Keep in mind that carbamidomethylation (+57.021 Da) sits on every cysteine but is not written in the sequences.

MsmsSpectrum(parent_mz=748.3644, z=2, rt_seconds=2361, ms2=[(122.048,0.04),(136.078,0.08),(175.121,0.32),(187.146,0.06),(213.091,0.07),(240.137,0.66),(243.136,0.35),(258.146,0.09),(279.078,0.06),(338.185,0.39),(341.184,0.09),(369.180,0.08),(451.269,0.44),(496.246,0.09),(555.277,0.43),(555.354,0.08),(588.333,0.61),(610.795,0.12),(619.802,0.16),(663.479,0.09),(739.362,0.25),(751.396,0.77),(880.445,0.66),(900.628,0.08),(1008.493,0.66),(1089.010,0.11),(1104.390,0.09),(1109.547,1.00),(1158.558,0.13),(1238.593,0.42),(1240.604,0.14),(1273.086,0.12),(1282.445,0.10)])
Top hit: GSLETQEYHLYR 0.99
Mods: none | Formula: C66H98N18O22 | Calculated monoisotopic mass: 1494.7103 Da | Precursor error: +2.6 ppm | Source protein: Leukocyte immunoglobulin-like receptor subfamily A member 3 (LILRA3, Q8N6C8) | Location: 51-62 | Organism: Homo sapiens | Observed mass: 1494.714 Da
Annotated peaks:
136.078	imm. Y
175.121	y1+
240.137	b3-H2O+
243.136	internal LE
258.146	b3+
338.185	y2+
369.180	b4-H2O+
451.269	y3+
496.246	y7-NH3++
555.277	y8++
588.333	y4+
610.795	y9-H2O++
619.802	y9++
739.362	precursor-H2O++
751.396	y5+
880.445	y6+
1008.493	y7+
1109.547	y8+
1158.558	b10+
1238.593	y9+

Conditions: Derived from Homo sapiens. MS2 fragmentation method: HCD.